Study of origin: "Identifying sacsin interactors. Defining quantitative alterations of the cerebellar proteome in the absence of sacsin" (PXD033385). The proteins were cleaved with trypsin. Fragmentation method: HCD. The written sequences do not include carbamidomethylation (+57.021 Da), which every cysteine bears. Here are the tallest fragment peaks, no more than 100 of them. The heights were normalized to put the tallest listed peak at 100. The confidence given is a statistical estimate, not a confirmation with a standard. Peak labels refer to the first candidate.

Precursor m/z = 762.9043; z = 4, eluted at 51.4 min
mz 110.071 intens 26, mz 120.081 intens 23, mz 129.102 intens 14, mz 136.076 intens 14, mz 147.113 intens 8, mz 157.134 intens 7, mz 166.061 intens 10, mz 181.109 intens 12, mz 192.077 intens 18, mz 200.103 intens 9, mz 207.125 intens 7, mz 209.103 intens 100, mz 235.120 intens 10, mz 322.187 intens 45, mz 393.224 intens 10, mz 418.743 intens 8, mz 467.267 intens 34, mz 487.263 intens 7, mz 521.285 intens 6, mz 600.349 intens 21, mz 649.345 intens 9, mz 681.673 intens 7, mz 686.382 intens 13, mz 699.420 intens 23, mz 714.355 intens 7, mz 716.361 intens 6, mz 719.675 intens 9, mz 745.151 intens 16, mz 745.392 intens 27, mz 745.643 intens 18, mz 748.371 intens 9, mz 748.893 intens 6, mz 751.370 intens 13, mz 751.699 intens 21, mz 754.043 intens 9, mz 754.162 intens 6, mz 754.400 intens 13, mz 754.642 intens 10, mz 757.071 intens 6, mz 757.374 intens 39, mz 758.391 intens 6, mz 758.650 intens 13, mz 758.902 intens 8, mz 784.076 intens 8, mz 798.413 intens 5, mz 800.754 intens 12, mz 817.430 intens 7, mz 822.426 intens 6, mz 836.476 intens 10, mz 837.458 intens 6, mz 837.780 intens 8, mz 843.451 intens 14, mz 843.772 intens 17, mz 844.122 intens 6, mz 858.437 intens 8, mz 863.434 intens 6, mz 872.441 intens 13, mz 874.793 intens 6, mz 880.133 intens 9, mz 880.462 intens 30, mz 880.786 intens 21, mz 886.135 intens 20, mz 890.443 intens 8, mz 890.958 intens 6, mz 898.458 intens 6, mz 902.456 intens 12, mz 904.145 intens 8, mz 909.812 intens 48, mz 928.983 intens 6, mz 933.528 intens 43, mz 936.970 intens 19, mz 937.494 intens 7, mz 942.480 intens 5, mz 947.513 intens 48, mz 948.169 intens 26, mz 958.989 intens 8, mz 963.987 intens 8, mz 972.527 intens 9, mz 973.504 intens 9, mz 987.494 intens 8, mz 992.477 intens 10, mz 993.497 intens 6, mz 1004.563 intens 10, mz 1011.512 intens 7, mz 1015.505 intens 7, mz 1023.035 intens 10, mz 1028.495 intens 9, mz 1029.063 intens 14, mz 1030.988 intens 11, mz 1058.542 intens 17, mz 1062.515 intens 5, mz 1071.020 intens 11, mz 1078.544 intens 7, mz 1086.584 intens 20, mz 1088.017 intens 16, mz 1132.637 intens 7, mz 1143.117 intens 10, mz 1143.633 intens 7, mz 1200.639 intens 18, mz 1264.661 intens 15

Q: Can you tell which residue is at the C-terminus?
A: Arginine (R).

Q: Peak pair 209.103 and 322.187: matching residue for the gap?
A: It works out to 113.084, which fits leucine or isoleucine (L/I) (residue mass 113.084).

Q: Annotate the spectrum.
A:
y4	487.263
y5 +L	600.349
y6 +V	699.420
y7 +H	836.476
y7++	418.743
y8 +P	933.528
y8++	467.267
y9 +A	1004.563
y10 +Q	1132.637
y18++	972.527
y19++ +L	1029.063
y19+++	686.382
y20++ +D	1086.584
y21++ +L	1143.117
y22++ +D	1200.639
y22+++	800.754
y23++ +Q	1264.661
y23+++	843.451
y24+++ +Q	886.135
y25+++ +A	909.812
y26+++ +L	947.513
y27++++ +H	745.151
b2 +AH	209.103
b3 +L	322.187
b4 +A	393.224
b5 +Q	521.285
b6 +Q	649.345
b9 +DLD	992.477
b17++	902.456
b18++ +L	958.989
b19++ +Q	1023.035
b20++ +A	1058.542
b22+++ +PH	784.076
b15-H2O++	822.426
b16-NH3++	858.437
a2	181.109
parent-H2O++++	758.391
parent-NH3++++	758.650
int. AQ	200.103
int. PH-CO	207.125
int. PH	235.120
H immonium	110.071
parent-NH3++++ isotope	758.902

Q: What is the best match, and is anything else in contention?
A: AHLAQQDLDLAAEREAALQAPHVLSQPR, 99%